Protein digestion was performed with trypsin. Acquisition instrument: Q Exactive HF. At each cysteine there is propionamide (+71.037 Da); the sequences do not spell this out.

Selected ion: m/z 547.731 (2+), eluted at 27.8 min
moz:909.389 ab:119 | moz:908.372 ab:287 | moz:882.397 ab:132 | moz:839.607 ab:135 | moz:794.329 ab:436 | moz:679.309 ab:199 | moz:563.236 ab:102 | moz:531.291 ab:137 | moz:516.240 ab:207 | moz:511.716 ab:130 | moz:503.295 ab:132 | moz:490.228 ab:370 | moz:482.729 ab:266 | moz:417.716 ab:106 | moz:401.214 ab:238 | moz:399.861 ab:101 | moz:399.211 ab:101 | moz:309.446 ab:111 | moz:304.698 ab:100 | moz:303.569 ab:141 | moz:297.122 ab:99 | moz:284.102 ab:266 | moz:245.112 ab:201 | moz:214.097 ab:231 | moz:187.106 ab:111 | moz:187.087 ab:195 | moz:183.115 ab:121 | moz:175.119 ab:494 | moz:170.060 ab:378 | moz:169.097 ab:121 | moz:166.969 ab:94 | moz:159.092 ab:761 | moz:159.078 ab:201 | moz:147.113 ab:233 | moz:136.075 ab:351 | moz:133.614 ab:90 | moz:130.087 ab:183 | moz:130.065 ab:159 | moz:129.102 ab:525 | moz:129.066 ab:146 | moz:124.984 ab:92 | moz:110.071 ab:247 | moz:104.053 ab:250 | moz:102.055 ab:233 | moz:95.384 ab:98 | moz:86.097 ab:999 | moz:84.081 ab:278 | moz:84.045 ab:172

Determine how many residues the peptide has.
The peptide is 8 residues long.

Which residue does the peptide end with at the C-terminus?
Glutamate (E)

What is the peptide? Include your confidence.
* WNDYDRPE (prob. 99%)

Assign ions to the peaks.
84.05 -> immonium E-18; 102.06 -> immonium E; 136.08 -> immonium Y; 159.09 -> immonium W; 245.11 -> y2; 284.10 -> b2-17; 401.21 -> y3; 516.24 -> y4; 679.31 -> y5; 794.33 -> y6; 908.37 -> y7

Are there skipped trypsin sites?
No missed sites.